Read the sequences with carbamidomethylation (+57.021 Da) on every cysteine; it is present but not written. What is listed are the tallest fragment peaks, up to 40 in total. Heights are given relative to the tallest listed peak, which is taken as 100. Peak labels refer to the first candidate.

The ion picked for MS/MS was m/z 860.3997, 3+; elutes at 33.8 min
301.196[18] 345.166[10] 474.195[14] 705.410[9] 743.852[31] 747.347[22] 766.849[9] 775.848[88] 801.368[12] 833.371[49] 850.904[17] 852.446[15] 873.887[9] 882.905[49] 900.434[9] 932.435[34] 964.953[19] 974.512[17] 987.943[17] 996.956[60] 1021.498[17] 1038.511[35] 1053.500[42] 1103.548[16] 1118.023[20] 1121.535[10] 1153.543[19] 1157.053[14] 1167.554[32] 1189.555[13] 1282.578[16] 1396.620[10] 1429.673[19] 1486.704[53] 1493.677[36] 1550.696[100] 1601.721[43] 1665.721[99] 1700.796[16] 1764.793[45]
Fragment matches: {"b(4)": 345.166, "y(6)": 705.410, "y(14)-CH4SO++": 743.852, "y(13)++": 747.347, "y(14)-H2O++": 766.849, "y(14)++": 775.848, "y(15)-CH4SO++": 801.368, "y(15)++": 833.371, "y(16)-CH4SO++": 850.904, "y(7)": 852.446, "y(16)-H2O++": 873.887, "y(16)++": 882.905, "y(17)-CH4SO++": 900.434, "y(17)++": 932.435, "y(18)-CH4SO++": 964.953, "y(9)-CH4SO": 974.512, "y(18)-H2O++": 987.943, "y(18)++": 996.956, "y(19)-CH4SO++": 1021.498, "y(9)": 1038.511, "y(19)++": 1053.500, "y(10)-CH4SO": 1103.548, "y(20)++": 1118.023, "y(21)-CH4SO++": 1121.535, "y(21)++": 1153.543, "y(10)": 1167.554, "y(11)": 1282.578, "y(12)": 1396.620, "y(13)-CH4SO": 1429.673, "y(14)-CH4SO": 1486.704, "y(13)": 1493.677, "y(14)": 1550.696, "y(15)-CH4SO": 1601.721, "y(15)": 1665.721, "y(16)-CH4SO": 1700.796, "y(16)": 1764.793}
Ranked matches: {"AMAAEIEVVDGPNDEGEM(ox)FTRPGK": "99%"}
Precursor error: +3.6 ppm | Matched intensity: 95% | Cleavages seen: 15 of 23 | Precursor neutral mass: 2578.177 Da

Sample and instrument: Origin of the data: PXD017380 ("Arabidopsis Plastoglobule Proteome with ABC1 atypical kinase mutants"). The sample derives from Arabidopsis thaliana. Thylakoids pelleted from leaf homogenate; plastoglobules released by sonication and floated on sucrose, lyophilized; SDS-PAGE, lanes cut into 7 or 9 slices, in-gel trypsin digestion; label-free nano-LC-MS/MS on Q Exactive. Experimental condition: strain: Col-0; time: 2.5 weeks growth; medium: soil, 16 hour photoperiod. Enzyme used for proteolysis: trypsin. Measurements were performed with Q Exactive as the instrument.